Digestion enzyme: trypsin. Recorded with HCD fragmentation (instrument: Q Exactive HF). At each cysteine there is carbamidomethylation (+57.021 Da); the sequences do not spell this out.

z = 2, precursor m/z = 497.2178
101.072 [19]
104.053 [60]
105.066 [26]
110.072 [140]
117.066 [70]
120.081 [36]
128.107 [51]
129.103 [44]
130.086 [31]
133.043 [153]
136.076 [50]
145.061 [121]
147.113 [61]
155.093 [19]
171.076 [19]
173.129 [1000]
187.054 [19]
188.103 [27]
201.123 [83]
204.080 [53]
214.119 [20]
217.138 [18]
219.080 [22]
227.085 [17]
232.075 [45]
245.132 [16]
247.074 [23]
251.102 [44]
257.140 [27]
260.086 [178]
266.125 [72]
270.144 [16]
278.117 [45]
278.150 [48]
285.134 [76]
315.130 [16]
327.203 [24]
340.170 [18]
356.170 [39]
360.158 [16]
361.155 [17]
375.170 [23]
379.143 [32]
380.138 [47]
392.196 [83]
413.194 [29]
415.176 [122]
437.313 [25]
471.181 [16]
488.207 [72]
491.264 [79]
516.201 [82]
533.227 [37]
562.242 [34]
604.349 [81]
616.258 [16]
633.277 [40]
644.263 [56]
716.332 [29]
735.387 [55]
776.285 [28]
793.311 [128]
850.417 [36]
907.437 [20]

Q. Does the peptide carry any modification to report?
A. Negative.

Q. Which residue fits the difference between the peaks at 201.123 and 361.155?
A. The gap comes to 160.032. The residue that fits is cysteine (C) with carbamidomethylation, residue mass 160.031.

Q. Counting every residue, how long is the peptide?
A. The peptide has 8 residues.

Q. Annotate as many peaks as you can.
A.
y2 278.117
y3 415.176
y4 562.242
y5 633.277
y6 793.311
b2 201.123
b3 361.155
y5-NH3 616.258
y6-NH3 776.285
a2 173.129
parent-H2O++ 488.207
internal CA-CO 204.080
internal CA 232.075
internal FH-CO 257.140
internal HQ 266.125
internal FH 285.134
internal AFH 356.170
internal CAF 379.143
internal FHQ 413.194
internal CAFH 516.201
Q immonium 101.072
M immonium 104.053
H immonium 110.072
F immonium 120.081
C(cam) immonium 133.043

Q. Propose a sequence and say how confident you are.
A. SICAFHQM
Probability correct: 98%